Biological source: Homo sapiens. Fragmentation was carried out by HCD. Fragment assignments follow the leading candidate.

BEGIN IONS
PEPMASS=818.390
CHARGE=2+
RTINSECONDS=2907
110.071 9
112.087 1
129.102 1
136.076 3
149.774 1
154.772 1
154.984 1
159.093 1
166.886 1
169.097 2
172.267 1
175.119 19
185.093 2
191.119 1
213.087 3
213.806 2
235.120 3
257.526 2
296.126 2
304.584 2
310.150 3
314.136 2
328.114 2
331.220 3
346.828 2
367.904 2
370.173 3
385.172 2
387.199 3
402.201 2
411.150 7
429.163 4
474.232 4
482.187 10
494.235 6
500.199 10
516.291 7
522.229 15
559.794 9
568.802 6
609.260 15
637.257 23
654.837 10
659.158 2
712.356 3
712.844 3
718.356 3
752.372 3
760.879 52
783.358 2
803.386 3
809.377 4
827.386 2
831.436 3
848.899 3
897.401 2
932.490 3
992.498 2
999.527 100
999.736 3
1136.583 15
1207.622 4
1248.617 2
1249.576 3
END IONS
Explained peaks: 175.119: y1 | 387.199: y3 | 474.232: y4 | 718.356: y6 | 831.436: y7 | 999.527: y9 | 1136.583: y10 | 568.802: y10(2+) | 1207.622: y11 | 654.837: y12(2+) | 712.356: y13(2+) | 760.879: y14(2+) | 213.087: b2 | 328.114: b3 | 429.163: b4 | 500.199: b5 | 637.257: b6 | 1249.576: b12 | 370.173: y3-17 | 559.794: y10-18(2+) | 752.372: y14-17(2+) | 411.150: b4-18 | 482.187: b5-18 | 185.093: a2 | 609.260: a6 | 169.097: int(PA) | 235.120: int(HP) | 296.126: int(PDT-18) | 310.150: int(TAH) | 314.136: int(PDT) | 385.172: int(PDTA) | 522.229: int(PDTAH) | 110.071: imm. H | 112.087: imm. R-17
Putative IDs:
1. DPDTAHPALMLSPDR: 0.99
Modified residues: none; Formula: C69H110N20O24S; Calculated mass: 1634.7723 Da; Matched intensity: 83%; Bonds covered: 11 of 14; From protein: E3 ubiquitin-protein ligase TRIM41 (TRIM41, Q8WV44); Location: 436-450; Organism: Homo sapiens; Precursor neutral mass: 1634.765 Da; Order not shown by the fragments: P7-A8, M10-L11, P13-D14